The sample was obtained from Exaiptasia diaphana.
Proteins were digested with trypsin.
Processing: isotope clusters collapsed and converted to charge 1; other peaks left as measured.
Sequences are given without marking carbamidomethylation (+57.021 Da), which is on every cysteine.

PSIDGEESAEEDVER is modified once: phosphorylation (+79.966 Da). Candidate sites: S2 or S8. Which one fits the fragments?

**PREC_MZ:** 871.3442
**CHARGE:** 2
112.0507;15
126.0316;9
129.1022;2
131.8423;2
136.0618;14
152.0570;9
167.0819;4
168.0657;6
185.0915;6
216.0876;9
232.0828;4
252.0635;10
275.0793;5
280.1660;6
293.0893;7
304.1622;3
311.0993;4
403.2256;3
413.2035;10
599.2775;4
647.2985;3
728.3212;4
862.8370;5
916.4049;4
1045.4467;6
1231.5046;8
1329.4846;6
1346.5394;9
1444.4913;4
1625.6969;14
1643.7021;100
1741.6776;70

S8 bears the modification, and the peptide is PSIDGEES[+79.9663]AEEDVER. A modification at S8 accounts for b2+ at 185.0915, b4+ at 413.2035 and y11+ at 1329.4846, whereas one at S2 does not.

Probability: 0.99
Peak annotations: 304.1622 = y2+ | 403.2256 = y3+ | 647.2985 = y5+ | 1329.4846 = y11+ | 1444.4913 = y12+ | 185.0915 = b2+ | 413.2035 = b4+ | 599.2775 = b6+ | 728.3212 = b7+ | 916.4049 = y8-H3PO4+ | 1045.4467 = y9-H3PO4+ | 1231.5046 = y11-H3PO4+ | 1346.5394 = y12-H3PO4+ | 167.0819 = b2-H2O+ | 280.1660 = b3-H2O+ | 862.8370 = parent-NH3++ | 1741.6776 = parent+